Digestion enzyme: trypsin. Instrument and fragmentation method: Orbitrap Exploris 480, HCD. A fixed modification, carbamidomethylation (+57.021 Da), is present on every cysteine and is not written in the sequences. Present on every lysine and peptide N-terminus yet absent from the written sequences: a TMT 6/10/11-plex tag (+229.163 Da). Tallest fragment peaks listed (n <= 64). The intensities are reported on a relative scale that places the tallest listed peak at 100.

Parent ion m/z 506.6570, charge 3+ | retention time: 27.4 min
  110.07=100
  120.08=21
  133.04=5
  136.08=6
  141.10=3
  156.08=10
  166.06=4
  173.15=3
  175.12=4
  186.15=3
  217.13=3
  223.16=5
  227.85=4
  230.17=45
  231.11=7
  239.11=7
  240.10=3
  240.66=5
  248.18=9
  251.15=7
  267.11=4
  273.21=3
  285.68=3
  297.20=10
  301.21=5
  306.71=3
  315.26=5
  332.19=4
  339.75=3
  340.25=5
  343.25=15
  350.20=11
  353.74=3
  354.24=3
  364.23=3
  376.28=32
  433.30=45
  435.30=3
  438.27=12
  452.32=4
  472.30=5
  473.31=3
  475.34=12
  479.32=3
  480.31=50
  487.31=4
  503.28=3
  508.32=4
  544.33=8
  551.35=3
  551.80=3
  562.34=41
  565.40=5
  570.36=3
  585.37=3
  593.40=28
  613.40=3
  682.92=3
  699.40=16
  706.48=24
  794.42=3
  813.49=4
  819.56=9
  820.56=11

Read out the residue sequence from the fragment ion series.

The uncharged mass of the precursor at m/z 506.6570 (3+) is 1516.949 Da.

In the y series, reading runs from the C-terminus and begins at water plus a proton (19.018):
y1 376.28: +357.26 = K(+229.16)
y2 433.30: +57.02 = G
y3 562.34: +129.04 = E
y4 699.40: +137.06 = H
Last y ion to whole peptide (MH+): 818.56 = a stretch of undetermined residues

b ladder, read from the N-terminal end, beginning with a proton (1.007):
b1 343.25: +342.24 = L/I with the terminal +229.16
b2 480.31: +137.06 = H
b3 593.40: +113.09 = L/I
b4 706.48: +113.08 = L/I
b5 819.56: +113.08 = L/I

Assigned peptide LHLLLHEGK, theoretical mass 1516.950 Da. Note that the steps do not separate L from I.

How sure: high, 99%
Peak annotations: imm(H) = 110.07, internal HL-CO = 223.16, cleaved tag = 230.17, internal HE-CO = 239.11, b2^2+ = 240.66, internal HL = 251.15, internal HE = 267.11, b3^2+ = 297.20, a1 = 315.26, b1 = 343.25, y4^2+ = 350.20, b4^2+ = 353.74, internal HLL = 364.23, y1 = 376.28, y2 = 433.30, a2 = 452.32, b2 = 480.31, y3-H2O = 544.33, y3 = 562.34, a3 = 565.40, b3 = 593.40, y4 = 699.40, b4 = 706.48, b5 = 819.56